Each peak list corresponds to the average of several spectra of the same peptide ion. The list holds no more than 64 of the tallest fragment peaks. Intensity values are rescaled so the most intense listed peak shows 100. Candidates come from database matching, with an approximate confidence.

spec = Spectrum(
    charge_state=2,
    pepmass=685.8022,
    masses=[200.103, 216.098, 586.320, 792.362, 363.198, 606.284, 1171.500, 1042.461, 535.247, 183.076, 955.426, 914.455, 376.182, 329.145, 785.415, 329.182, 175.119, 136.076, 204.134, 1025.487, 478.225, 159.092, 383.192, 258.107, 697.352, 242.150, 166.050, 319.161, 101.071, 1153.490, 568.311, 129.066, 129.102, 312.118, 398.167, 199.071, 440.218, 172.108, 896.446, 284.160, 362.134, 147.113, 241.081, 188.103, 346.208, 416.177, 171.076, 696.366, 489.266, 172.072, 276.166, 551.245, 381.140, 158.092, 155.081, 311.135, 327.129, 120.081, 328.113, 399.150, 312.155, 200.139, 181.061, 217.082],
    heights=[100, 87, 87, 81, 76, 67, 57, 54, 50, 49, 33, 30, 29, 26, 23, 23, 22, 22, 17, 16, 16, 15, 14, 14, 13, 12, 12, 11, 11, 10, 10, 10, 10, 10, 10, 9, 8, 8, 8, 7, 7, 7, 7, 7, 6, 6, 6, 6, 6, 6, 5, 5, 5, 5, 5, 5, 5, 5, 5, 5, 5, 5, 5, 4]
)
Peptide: AQESYWAGN[Deamidated]STR - 0.99
Calculated monoisotopic mass: 1369.5899 Da
From protein: 5-methyltetrahydropteroyltriglutamate--homocysteine methyltransferase (metE, P25665)
Residues: 22-33
Organism: Escherichia coli
Peak labels: 175.119 (y1 +R), 276.166 (y2 +T), 363.198 (y3 +S), 478.225 (y4 +N[Deamidated]), 535.247 (y5 +G), 606.284 (y6 +A), 792.362 (y7 +W), 955.426 (y8 +Y), 1042.461 (y9 +S), 1171.500 (y10 +E), 200.103 (b2 +AQ), 329.145 (b3 +E), 416.177 (b4 +S), 158.092 (y1-NH3), 1153.490 (y10-H2O), 183.076 (b2-NH3), 311.135 (b3-H2O), 312.118 (b3-NH3), 398.167 (b4-H2O), 399.150 (b4-NH3), 172.108 (a2), 129.066 (int. AG), 199.071 (int. ES-H2O), 217.082 (int. ES), 258.107 (int. QE), 101.071 (imm. Q), 136.076 (imm. Y), 159.092 (imm. W)

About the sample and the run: The origin of the sample is Escherichia coli. For these spectra the fragmentation method was HCD.